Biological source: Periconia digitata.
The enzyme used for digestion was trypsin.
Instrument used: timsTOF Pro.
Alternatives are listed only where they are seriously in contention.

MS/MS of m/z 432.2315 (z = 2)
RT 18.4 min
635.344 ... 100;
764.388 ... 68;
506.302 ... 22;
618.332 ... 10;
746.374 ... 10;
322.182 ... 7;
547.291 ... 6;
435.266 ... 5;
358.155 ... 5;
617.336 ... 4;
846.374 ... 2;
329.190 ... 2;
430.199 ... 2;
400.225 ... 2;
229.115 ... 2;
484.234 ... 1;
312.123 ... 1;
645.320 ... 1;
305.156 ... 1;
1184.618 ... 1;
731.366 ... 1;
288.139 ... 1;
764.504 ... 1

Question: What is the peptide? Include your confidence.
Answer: VEEAIFR
Confidence in the match: firm

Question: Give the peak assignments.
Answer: 229.115 -> b2; 305.156 -> y2-NH3; 322.182 -> y2; 358.155 -> b3; 435.266 -> y3; 506.302 -> y4; 617.336 -> y5-H2O; 635.344 -> y5; 746.374 -> y6-H2O; 764.388 -> y6

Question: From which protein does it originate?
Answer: Sorting nexin MVP1 (PDIGIT_LOCUS14420, A0A9W4XWQ1), residues 494 to 500.